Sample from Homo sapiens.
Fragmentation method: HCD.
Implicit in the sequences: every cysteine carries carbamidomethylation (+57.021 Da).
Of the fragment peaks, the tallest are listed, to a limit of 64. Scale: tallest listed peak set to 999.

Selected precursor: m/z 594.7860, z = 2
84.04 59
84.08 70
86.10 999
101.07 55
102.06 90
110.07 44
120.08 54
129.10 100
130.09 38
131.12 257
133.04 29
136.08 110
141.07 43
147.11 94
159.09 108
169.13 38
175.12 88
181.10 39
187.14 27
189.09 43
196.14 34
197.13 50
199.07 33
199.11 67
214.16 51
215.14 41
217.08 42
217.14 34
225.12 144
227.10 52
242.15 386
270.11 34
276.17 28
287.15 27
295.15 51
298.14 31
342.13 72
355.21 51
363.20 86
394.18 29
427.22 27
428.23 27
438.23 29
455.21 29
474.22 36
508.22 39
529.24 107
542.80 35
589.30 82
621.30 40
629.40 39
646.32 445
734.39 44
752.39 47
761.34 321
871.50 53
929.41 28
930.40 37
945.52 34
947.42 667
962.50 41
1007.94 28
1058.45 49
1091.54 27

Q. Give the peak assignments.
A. 175.12 -> y1 +R, 276.17 -> y2 +T, 363.20 -> y3 +S, 589.30 -> y5 +PE, 295.15 -> y5^2, 646.32 -> y6 +G, 761.34 -> y7 +N[+0.9840], 947.42 -> y8 +W, 474.22 -> y8^2, 242.15 -> b2 +IQ, 428.23 -> b3 +W, 929.41 -> y8-H2O, 930.40 -> y8-NH3, 1058.45 -> y9-NH3, 529.24 -> y9-H2O^2, 225.12 -> b2-NH3, 214.16 -> a2, 189.09 -> int(ST), 199.07 -> int(ES-H2O), 199.11 -> int(PE-CO), 217.08 -> int(ES), 227.10 -> int(PE), 270.11 -> int(N[+0.9840]GP), 84.04 -> imm E-H2O, 86.10 -> imm L/I, 101.07 -> imm Q, 102.06 -> imm E, 159.09 -> imm W

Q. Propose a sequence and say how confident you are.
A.
1. IQWN[+0.9840]GPESTR | near certain, 99%

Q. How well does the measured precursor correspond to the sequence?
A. The mass error is +0.3 ppm, as the calculated m/z is 594.7858.

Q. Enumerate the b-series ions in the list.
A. b2 and b3.